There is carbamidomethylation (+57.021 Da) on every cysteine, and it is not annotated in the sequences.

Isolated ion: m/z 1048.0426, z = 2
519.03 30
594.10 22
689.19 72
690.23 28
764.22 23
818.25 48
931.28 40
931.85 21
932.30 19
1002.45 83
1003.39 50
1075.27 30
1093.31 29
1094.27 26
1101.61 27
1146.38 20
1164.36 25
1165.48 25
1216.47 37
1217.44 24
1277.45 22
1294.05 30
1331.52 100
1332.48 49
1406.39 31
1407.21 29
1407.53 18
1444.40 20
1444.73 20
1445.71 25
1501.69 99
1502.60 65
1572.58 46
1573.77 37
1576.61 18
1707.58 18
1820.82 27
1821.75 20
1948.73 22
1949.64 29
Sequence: FDIFAGLDDVALEGLMLGAK (99%)
Molecular formula: C96H151N21O29S
Explained intensity: 89%
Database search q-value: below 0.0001
Observed mass: 2094.071 Da
Order not shown by the fragments: F1-F4, G14-L15, G18-A19
Identified fragments:
519.03 30 y5
594.10 22 b5
689.19 72 y7
690.23 28 y7 isotope
764.22 23 b7
818.25 48 y8
931.28 40 y9
931.85 21 n/a
932.30 19 n/a
1002.45 83 y10
1003.39 50 y10 isotope
1075.27 30 b10-H2O
1093.31 29 b10
1094.27 26 n/a
1101.61 27 y11
1146.38 20 b11-H2O
1164.36 25 b11
1165.48 25 n/a
1216.47 37 y12
1217.44 24 y12 isotope
1277.45 22 b12
1294.05 30 n/a
1331.52 100 y13
1332.48 49 y13 isotope
1406.39 31 b13
1407.21 29 b13 isotope
1407.53 18 n/a
1444.40 20 n/a
1444.73 20 y14
1445.71 25 b14-H2O
1501.69 99 y15
1502.60 65 y15 isotope
1572.58 46 y16
1573.77 37 y16 isotope
1576.61 18 b15
1707.58 18 b16
1820.82 27 b17
1821.75 20 b17 isotope
1948.73 22 b19
1949.64 29 b19 isotope

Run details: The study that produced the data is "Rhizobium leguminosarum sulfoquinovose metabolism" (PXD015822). Sample origin: Rhizobium cf. leguminosarum. Whole-cell lysates in SDS buffer, acetone precipitation, urea/thiourea resuspension, TCEP reduction, chloroacetamide alkylation, overnight trypsin digestion, C18 StageTip cleanup; label-free DDA on LTQ Orbitrap Elite. Conditions of this sample: material: whole cell lysate; treatment: sulfoquinovose. Digestion enzyme: trypsin. Run on LTQ Orbitrap Elite, fragmented with CID. Fragments were measured at unit resolution, so match them within 0.5 m/z.